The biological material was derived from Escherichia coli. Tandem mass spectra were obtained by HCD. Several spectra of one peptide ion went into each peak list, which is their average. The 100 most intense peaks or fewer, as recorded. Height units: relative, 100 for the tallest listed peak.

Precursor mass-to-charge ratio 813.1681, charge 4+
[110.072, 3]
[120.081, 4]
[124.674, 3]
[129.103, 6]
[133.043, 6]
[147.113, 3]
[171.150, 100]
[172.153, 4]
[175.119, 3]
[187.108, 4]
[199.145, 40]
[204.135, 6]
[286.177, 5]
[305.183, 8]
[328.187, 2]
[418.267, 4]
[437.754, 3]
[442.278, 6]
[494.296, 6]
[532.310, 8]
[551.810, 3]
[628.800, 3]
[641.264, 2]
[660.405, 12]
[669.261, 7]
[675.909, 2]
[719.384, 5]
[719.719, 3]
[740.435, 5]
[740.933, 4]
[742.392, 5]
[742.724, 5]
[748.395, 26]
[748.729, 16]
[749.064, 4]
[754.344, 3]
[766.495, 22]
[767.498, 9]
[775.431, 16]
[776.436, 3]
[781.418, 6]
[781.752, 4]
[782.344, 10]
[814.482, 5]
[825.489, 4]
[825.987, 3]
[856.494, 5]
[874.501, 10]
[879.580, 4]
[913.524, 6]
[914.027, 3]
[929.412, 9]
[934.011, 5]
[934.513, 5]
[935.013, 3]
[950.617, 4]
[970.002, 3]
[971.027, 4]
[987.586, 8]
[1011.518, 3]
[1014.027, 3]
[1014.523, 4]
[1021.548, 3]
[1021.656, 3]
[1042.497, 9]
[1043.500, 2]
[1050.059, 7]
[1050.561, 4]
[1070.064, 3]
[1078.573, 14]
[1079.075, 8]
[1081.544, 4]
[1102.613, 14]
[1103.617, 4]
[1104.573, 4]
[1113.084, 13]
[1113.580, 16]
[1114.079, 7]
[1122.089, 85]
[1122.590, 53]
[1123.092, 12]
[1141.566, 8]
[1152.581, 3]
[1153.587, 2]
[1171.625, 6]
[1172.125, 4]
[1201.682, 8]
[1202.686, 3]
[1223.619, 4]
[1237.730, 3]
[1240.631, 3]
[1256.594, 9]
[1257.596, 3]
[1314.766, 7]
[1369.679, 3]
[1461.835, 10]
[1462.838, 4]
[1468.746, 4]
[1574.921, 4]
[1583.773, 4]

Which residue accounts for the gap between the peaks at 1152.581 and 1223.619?
The peaks are 71.038 apart, matching alanine (A) with residue mass 71.037.

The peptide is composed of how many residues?
It has 32 residues.

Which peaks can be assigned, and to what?
110.07 is H immonium, 120.08 is F immonium, 133.04 is C(cam) immonium, 175.12 is y1, 442.28 is y4, 675.91 is y13++, 740.44 is y14++, 740.93 is y14++ isotope, 766.50 is y7, 767.50 is y7 isotope, 825.49 is y16++, 825.99 is y16++ isotope, 879.58 is y8, 934.01 is y18++, 934.51 is y18++ isotope, 935.01 is y18++ 2nd isotope, 950.62 is y9, 1014.03 is y19++, 1014.52 is y19++ isotope, 1021.66 is y10, 1081.54 is b11, 1152.58 is b12, 1153.59 is b12 isotope, 1223.62 is b13, 1237.73 is y12, 1461.84 is y14-H2O, 1462.84 is y14-H2O isotope, 1574.92 is y15-H2O

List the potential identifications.
GGVNAVVHEFAAAC[Carbamidomethyl]GC[Carbamidomethyl]GIELSEAALPVKPAVR
Conf.: firm

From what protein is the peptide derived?
Carbamoyl dehydratase HypE (hypE, P24193), residues 225 to 256.